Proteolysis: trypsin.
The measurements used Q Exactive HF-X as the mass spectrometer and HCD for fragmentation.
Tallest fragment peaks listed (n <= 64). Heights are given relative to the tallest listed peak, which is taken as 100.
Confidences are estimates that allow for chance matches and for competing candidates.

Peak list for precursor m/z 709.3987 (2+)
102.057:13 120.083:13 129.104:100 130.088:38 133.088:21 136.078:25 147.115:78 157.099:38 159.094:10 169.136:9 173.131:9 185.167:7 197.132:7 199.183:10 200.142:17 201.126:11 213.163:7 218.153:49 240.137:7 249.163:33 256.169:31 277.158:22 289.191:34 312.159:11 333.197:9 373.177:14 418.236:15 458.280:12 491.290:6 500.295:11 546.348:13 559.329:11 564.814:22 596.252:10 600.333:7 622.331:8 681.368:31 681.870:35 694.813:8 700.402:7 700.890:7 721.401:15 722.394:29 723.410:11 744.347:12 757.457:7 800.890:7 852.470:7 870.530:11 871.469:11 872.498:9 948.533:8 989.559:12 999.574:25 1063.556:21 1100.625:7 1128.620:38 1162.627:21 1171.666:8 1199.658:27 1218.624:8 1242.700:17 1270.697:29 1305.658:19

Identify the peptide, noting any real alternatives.
[Carbamyl]-IVVDNIVMSEKK (high, 90%)

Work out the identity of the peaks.
102.057 (immonium E), 129.104 (a1), 130.088 (y1-NH3), 147.115 (y1), 157.099 (b1), 256.169 (b2), 491.290 (y4), 622.331 (y5), 700.890 (precursor-NH3^2), 721.401 (y6), 948.533 (y8), 1063.556 (y9), 1162.627 (y10)

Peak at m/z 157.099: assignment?
You are looking at b1 at m/z 157.099, which corresponds to the first residue (I), charge 1+.